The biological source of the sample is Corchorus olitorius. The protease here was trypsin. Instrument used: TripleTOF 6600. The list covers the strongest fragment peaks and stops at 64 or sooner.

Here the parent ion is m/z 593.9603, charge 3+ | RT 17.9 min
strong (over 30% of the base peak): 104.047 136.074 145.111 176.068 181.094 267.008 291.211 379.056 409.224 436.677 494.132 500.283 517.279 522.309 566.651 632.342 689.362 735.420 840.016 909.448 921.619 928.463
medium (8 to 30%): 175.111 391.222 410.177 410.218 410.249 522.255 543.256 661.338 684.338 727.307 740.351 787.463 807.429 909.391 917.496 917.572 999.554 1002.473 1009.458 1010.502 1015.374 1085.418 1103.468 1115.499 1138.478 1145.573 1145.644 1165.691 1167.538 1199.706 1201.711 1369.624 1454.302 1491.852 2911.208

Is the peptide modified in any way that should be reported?
Yes. Present: an iTRAQ 4-plex tag on the N-terminus, oxidation on M5 and an iTRAQ 4-plex tag on K13.

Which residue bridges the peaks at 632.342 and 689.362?
gap=57.020; residue=glycine (G); residue mass=57.021

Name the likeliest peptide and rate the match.
[iTRAQ4plex]-YTIAM[Oxidation]MGYGPEDK[iTRAQ4plex]
Assignment confidence: probable, 90%
Lower-ranked matches: [iTRAQ4plex]-YTIAMM[Oxidation]GYGPEDK[iTRAQ4plex] [outside chance, 5%]
The peaks do not settle the modification site.

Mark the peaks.
- 136.074: imm Y
- 145.111: tag ion
- 291.211: y1
- 409.224: b2
- 517.279: y3-H2O
- 522.309: b3
- 632.342: y4
- 689.362: y5
- 807.429: b6-CH4SO
- 909.448: y7

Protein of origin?
Lactoylglutathione lyase (COLO4_34799, A0A1R3GJF1), residues 263 to 275.

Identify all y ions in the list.
y1, y4, y5 and y7.

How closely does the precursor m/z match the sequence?
Calculation gives m/z 593.9560, hence an error of +7.2 ppm.